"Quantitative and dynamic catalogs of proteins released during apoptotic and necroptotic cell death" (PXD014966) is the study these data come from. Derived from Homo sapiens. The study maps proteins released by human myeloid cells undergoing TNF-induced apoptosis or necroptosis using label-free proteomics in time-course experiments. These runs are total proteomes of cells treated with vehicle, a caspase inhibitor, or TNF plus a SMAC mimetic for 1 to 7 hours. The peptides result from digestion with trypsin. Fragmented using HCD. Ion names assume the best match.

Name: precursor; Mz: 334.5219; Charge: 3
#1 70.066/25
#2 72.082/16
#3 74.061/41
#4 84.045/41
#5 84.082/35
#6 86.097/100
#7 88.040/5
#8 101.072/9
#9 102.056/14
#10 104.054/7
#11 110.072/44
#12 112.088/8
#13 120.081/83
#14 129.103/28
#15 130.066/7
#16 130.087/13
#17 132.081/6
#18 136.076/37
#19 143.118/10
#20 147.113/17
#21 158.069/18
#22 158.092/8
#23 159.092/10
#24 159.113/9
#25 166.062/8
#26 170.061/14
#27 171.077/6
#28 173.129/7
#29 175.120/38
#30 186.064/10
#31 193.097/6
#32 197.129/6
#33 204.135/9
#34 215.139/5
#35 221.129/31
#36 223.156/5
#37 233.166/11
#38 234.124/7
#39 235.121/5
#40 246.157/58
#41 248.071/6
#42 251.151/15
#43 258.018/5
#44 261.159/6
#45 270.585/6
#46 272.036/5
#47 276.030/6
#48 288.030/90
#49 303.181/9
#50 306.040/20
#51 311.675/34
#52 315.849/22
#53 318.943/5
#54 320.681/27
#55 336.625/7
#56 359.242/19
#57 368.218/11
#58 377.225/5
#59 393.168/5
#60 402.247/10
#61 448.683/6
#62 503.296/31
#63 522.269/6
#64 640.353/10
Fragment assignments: L/I immonium at 86.097, F immonium at 120.081, H immonium at 110.072, a1 at 74.061, Q-NH3 immonium at 84.045, y1 at 175.120, y5-H2O 2+ at 311.675, y4 at 503.296, a2 at 221.129, y5 2+ at 320.681, V immonium at 72.082, LH internal at 251.151, y6-H2O 2+ at 368.218, FL-CO internal at 233.166, y3 at 402.247, y5 at 640.353, Q immonium at 101.072, y2 at 303.181, y1-NH3 at 158.092, R-NH3 immonium at 112.088, FL internal at 261.159, y6 2+ at 377.225, LH-CO internal at 223.156
Proposed peptide: TFLHTVQR - 99%
Molecular formula: C45H72N14O12
Theoretical neutral mass: 1000.5454 Da
Precursor error: -1.5 ppm
Share of listed intensity explained: 50%
Bond coverage: 6 of 7
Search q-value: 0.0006
Protein match: Inner centromere protein (INCENP, Q9NQS7)
Species: Homo sapiens
Measured neutral mass: 1000.544 Da
Residues the ladder does not order: T1-F2